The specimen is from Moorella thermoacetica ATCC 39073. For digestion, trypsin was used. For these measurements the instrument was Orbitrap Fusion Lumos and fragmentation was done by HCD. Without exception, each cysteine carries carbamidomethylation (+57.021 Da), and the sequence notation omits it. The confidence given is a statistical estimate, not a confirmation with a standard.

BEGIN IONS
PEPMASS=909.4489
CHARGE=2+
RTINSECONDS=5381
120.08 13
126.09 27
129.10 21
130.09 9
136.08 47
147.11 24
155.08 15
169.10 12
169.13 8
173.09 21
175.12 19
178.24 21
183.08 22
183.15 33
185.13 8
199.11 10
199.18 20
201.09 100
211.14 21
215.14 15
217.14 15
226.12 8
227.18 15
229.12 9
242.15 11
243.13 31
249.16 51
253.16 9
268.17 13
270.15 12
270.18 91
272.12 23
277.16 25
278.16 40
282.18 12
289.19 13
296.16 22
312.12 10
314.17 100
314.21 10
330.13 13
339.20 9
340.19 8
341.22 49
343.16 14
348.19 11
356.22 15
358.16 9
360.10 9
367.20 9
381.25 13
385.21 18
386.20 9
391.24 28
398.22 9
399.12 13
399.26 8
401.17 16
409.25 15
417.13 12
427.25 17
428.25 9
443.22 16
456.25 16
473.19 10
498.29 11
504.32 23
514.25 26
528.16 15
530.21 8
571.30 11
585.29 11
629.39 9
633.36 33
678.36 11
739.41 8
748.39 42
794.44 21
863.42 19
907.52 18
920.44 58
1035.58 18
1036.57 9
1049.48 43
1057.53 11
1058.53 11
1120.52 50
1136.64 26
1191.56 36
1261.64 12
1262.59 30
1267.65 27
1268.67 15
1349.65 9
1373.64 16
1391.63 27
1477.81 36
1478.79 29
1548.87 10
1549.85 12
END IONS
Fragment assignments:
- 147.11: y1 +K
- 278.16: y2 +M
- 391.24: y3 +L
- 504.32: y4 +L
- 633.36: y5 +E
- 748.39: y6 +D
- 863.42: y7 +D
- 920.44: y8 +G
- 1049.48: y9 +E
- 1120.52: y10 +A
- 1191.56: y11 +A
- 1262.59: y12 +A
- 1391.63: y13 +E
- 201.09: b2 +EA
- 314.17: b3 +L
- 427.25: b4 +I
- 129.10: y1-H2O
- 130.09: y1-NH3
- 183.08: b2-H2O
- 296.16: b3-H2O
- 409.25: b4-H2O
- 173.09: a2
- 399.26: a4
- 272.12: internal EAA
- 343.16: internal EAAA
- 356.22: internal LIE
- 358.16: internal DEL
- 360.10: internal DDE
- 385.21: internal IEAA
- 417.13: internal EGDD
First choice: EALIEAAAEGDDELLMK [confident]
Molecular formula: C77H128N18O30S; Calculated mass: 1816.8764 Da; Share of listed intensity explained: 43%; Bonds covered: 15 of 16; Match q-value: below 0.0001; Neutral mass: 1816.883 Da